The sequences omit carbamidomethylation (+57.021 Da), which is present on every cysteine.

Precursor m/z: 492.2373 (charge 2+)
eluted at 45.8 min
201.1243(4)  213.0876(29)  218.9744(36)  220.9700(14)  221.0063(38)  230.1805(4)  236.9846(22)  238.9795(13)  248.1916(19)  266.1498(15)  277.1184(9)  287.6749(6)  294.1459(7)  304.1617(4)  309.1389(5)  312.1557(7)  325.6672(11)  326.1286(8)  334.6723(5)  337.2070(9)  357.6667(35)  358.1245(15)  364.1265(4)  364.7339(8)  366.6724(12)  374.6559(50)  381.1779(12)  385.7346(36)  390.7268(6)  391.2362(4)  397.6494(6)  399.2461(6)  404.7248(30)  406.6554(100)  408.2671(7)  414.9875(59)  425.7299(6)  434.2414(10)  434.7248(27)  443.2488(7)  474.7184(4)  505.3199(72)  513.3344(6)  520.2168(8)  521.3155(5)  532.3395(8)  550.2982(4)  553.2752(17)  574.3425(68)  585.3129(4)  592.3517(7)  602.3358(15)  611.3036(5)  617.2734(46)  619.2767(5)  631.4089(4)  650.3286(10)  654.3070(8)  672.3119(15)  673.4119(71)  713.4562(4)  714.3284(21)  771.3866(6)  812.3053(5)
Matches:
1. DPVS(ph)PNLR(+6) [0.99]
Modifications: phosphorylation on S4 and a heavy SILAC label on R8
Molecular formula: C32[13C]6H65N12O16P
Theoretical neutral mass: 982.4580 Da
Precursor mass error: +2.0 ppm
Share of listed intensity explained: 35%
Source protein: Isoform 2 of Polycomb protein EED (EED, O75530-2)
Residues: 337-344
Measured neutral mass: 982.460 Da
Order not fixed by the main ion series: N6-R8
Assignments:
y4 505.32
y6-H3PO4 673.41
y5-H3PO4 574.34
y7-H3PO4++ 385.73
b2 213.09
y7++ 434.72
y5 672.31
b4-H3PO4 381.18
y6-H3PO4++ 337.21
y5-H2O 654.31
prec-H3PO4++ 443.25
b3-H2O 294.15
y3 408.27
b3 312.16
y5-H3PO4++ 287.67
y6 771.39
y3-NH3 391.24
int PVS(ph) 364.13

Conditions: Species of origin: Homo sapiens. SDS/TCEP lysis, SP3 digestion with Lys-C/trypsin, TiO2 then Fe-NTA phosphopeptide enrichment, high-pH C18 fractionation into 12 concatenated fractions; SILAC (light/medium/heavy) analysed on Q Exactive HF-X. The sample: strain: Jurkat (CD22BBz CAR clone) co-incubated with NALM6; material: cells; time: 15 min co-incubation; extract: phosphopeptides (TiO2 and Fe-NTA enrichment); fraction: high pH fraction 11. Protein cleavage by trypsin. These are HCD spectra acquired on Q Exactive HF-X.